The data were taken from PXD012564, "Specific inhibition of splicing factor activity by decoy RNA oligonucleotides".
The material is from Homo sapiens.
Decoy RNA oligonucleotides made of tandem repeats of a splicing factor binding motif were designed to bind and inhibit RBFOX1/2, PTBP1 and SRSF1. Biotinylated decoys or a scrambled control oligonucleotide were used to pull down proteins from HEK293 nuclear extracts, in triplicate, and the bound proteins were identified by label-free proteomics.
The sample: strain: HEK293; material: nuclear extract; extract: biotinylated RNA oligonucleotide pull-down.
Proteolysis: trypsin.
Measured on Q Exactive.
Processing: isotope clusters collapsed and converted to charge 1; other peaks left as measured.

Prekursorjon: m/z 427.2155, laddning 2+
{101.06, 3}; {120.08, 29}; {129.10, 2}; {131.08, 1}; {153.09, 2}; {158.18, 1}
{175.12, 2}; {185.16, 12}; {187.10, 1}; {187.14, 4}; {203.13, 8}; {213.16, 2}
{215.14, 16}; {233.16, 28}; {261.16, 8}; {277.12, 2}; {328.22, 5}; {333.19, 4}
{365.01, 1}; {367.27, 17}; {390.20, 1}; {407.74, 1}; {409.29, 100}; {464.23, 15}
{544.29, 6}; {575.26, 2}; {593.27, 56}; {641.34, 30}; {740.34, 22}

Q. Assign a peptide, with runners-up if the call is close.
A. {"LFEMASR": "99%"}

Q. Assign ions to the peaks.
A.
m/z 593.27: y5
m/z 120.08: Imm-F
m/z 233.16: a2
m/z 740.34: y6
m/z 464.23: y4
m/z 261.16: b2
m/z 333.19: y3
m/z 175.12: y1
m/z 575.26: y5-H2O
m/z 277.12: internal FE
m/z 390.20: b3

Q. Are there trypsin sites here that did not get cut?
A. Count: 0.

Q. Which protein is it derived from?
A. Ribosomal RNA processing protein 1 homolog A (RRP1, P56182), residues 307 to 313.

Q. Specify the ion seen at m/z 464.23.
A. At m/z 464.23 the ion is y4, which denotes the last 4 residues (MASR), charge 1+.